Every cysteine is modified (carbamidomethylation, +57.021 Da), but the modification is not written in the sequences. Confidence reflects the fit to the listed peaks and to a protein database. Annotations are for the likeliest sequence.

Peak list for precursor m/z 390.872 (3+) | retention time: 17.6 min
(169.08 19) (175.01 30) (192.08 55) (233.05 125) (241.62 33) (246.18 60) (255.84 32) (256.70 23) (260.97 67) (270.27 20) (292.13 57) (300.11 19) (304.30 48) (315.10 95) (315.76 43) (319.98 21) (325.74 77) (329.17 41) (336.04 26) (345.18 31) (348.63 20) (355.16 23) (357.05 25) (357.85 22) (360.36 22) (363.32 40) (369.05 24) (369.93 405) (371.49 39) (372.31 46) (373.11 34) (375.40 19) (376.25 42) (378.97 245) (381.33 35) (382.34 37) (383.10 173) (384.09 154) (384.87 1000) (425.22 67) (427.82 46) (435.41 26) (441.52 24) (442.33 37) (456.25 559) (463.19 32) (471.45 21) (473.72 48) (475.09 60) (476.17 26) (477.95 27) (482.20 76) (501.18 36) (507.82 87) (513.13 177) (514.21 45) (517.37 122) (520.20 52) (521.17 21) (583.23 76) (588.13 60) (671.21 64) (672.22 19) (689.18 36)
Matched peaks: 175.01 -> y1 +R | 383.10 -> y3 +HA | 482.20 -> y4 +V | 583.23 -> y5 +T | 292.13 -> y5(2+) | 233.05 -> y6(3+) +L | 473.72 -> y8(2+) +SY | 517.37 -> y9(2+) +S | 475.09 -> b4 | 588.13 -> b5 +L | 689.18 -> b6 +T | 384.87 -> precursor-H2O(3+) | 476.17 -> b4 M+1
Peptide matches:
1. HSSYLTVHAR - 0.99
Elemental formula: C51H79N17O15; Calculated monoisotopic mass: 1169.5942 Da; Bond coverage: 7 of 9; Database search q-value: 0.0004; Order not fixed by the main ion series: S3-Y4, H8-A9

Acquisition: Recorded for this sample: run type: standard; material: synthetic tryptic peptide pool. Instrument used: Orbitrap Fusion ETD. Fragmentation used: CID. Low-resolution MS/MS; allow 0.5 m/z on fragment masses. Sample: chemically synthesised peptides.